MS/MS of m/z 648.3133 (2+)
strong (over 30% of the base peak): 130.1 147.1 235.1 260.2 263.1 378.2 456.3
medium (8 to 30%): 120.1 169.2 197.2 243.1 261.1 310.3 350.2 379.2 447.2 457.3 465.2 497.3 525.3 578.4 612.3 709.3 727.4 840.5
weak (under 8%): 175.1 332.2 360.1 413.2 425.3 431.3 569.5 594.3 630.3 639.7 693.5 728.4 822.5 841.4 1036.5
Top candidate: DFDFSDIPVLQ (high)
Molecular formula: C60H86N12O20
Matched intensity: 79%
Bonds covered: 8 of 10
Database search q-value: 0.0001
Organism: Toxoplasma gondii
Order taken from the database: D1-F2, P8-V9
Fragment ions: y1 at 147.1; y2 at 260.2; y4 at 456.3; y5 at 569.5; b2 at 263.1; b3 at 378.2; b4 at 525.3; b5 at 612.3; b6 at 727.4; b7 at 840.5; b9 at 1036.5; y1-NH3 at 130.1; y2-NH3 at 243.1; b3-H2O at 360.1; b5-H2O at 594.3; b6-H2O at 709.3; b7-H2O at 822.5; a2 at 235.1; a3 at 350.2; a4 at 497.3; immonium F at 120.1; b3 M+1 at 379.2; y4 M+1 at 457.3; b6 M+1 at 728.4; b7 M+1 at 841.4

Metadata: The origin of the sample is Toxoplasma gondii. The peptides come from proteins digested with trypsin. MS used: Orbitrap Eclipse. Low-resolution MS/MS; allow 0.5 m/z on fragment masses.